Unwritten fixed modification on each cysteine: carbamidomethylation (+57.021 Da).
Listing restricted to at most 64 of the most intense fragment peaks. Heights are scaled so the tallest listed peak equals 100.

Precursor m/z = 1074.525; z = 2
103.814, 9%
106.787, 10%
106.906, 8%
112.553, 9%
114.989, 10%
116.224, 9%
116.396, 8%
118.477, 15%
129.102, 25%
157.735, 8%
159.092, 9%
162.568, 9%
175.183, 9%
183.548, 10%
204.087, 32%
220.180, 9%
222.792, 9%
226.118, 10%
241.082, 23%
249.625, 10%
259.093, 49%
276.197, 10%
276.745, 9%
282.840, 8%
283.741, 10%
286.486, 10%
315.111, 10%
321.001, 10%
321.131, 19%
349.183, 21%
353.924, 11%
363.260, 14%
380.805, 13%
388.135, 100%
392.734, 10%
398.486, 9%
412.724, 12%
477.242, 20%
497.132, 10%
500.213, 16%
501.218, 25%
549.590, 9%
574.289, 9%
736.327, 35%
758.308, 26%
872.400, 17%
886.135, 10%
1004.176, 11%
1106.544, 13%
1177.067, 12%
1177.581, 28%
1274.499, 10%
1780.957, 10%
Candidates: {"(fo)-TEELNKEVASNSELVQSSR": "doubtful, 35%"}
Peaks accounted for:
ion	m/z
y3	349.183
y4	477.242
y10	1106.544
y11	1177.581
b2	259.093
b3	388.135
b4	501.218
b7	872.400
b2-H2O	241.082

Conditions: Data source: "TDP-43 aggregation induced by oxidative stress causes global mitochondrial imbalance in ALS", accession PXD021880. Sample organism: Mus musculus. Digest: trypsin. Instrument = Q Exactive HF. Processing: isotope clusters collapsed and converted to charge 1; other peaks left as measured.